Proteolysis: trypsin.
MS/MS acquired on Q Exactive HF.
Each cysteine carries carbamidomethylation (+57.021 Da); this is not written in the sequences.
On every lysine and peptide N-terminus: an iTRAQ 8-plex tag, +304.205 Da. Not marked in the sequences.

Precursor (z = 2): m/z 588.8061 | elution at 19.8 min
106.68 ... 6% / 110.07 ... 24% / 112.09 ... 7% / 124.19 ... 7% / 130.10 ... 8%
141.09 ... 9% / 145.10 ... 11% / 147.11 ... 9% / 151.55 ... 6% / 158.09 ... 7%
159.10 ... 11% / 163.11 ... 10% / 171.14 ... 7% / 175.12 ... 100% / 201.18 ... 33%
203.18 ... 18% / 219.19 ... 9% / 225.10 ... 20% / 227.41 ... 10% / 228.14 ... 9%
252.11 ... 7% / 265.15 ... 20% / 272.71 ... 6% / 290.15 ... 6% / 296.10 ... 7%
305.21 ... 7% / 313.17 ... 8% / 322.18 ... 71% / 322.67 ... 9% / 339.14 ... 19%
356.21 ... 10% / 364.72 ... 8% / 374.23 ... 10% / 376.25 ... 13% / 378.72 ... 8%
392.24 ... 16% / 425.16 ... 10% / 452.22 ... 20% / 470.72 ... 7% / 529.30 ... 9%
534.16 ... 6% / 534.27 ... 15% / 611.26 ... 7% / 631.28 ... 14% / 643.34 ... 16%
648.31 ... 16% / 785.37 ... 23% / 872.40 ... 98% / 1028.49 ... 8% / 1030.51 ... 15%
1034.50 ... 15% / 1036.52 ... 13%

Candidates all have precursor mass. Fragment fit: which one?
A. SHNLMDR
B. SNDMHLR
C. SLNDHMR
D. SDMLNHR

A

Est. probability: 98%
Interpreted peaks:
Imm-H	110.07
Imm-R-NH3	112.09
y1-NH3+	158.09
y1+	175.12
y2+	290.15
tag ion	305.21
b4++	378.72
b1+	392.24
b2+	529.30
y4+	534.27
b3+	643.34
y5+	648.31
y6+	785.37